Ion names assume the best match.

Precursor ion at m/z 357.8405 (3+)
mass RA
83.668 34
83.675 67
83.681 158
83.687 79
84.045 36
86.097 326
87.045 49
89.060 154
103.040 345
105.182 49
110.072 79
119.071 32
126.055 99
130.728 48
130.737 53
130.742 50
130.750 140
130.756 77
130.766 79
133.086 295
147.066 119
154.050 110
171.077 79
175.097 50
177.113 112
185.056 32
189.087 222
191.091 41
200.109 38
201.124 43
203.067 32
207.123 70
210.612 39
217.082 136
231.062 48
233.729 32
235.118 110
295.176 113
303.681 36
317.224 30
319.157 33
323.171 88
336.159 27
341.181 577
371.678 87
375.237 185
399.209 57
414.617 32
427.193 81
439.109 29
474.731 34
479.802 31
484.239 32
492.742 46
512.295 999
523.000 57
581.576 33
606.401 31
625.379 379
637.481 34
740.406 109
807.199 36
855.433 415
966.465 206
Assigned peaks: y3 +RSI (375.237), y4 +H (512.295), y5 +I (625.379), y6 +D (740.406), y7 +D (855.433), y8^2+ +E (492.742), b2 +SE (217.082), b7^2+ (427.193), y2-18 (201.124), y8-18 (966.465), a2 (189.087), int(DD-28) (203.067), int(DD) (231.062), immonium E-18 (84.045), immonium L/I (86.097), immonium H (110.072)
Proposed peptide: SEDDIHRSI
Estimated confidence: 99%
Mods: none | Calculated monoisotopic mass: 1070.4993 Da | Precursor mass error: +0.4 ppm | Explained intensity: 45% | Cleavages seen: 7 of 8 | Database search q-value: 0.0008 | Neutral mass: 1070.500 Da | Residues whose order the peaks leave open: S8-I9

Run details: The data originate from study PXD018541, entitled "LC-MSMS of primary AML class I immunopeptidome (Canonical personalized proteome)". The biological source of the sample is Homo sapiens. Recorded for this sample: material: xenograft tumor from NSG mouse; clinical group: acute myeloid leukemia; extract: MHC class I peptides. The peptides under study were measured in the absence of a protease digestion step. Acquisition instrument: Q Exactive HF.